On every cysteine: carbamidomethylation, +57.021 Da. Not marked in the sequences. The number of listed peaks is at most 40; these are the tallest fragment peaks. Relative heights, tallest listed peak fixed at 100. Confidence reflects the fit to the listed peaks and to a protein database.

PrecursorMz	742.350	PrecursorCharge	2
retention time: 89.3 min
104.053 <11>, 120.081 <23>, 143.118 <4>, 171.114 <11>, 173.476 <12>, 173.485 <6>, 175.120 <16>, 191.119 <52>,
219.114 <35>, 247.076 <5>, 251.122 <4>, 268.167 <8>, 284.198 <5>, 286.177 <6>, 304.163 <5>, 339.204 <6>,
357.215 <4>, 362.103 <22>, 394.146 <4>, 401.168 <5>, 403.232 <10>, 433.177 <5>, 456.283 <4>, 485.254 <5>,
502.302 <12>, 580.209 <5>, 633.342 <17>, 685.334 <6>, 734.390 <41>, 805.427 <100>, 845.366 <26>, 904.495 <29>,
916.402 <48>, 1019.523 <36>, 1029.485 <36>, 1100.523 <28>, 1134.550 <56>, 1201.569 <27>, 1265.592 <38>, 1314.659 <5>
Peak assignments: y1 +R 175.120 | y2 +E 304.163 | y3 +V 403.232 | y4 +V 502.302 | y5 +M 633.342 | y6 +T 734.390 | y7 +A 805.427 | y8 +V 904.495 | y9 +D 1019.523 | y10 +D 1134.550 | y11 +M 1265.592 | b2 +AF 219.114 | b5 +MDD 580.209 | a2 191.119 | int. MD 247.076 | int. MDD 362.103 | int. FMD 394.146 | int. DDVA 401.168 | Imm-M 104.053 | Imm-F 120.081
Rank 1: AFMDDVATMVVER (firm, 99%)
Modifications: none
Calculated monoisotopic mass: 1482.6847 Da
Explained intensity: 67%
Bonds covered: 11 of 12
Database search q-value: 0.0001
Species: Nitratidesulfovibrio vulgaris
Likely co-fragmented peptide: VALTALACAEYFR/2 at m/z 742.88, with b2 171.114 | b3 284.198 | b5 456.283 | y3 485.254 | y5 685.334 | y6 845.366 | y7 916.402 | y8 1029.485 | y9 1100.523 | y10 1201.569 | y11 1314.659

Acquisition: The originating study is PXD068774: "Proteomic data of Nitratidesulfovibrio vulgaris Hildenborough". Sample species: Nitratidesulfovibrio vulgaris str. Hildenborough. Sample conditions: strain: Hildenborough DSM 644; material: whole cell pellet; treatment: no sulfamethoxazole; dose: 0 µM; medium: hydrogen, acetate, sulfate; time: day 31, late stationary phase; extract: tryptic digest of crude extract. Protease: trypsin. For these measurements the instrument was Orbitrap Fusion and fragmentation was done by HCD.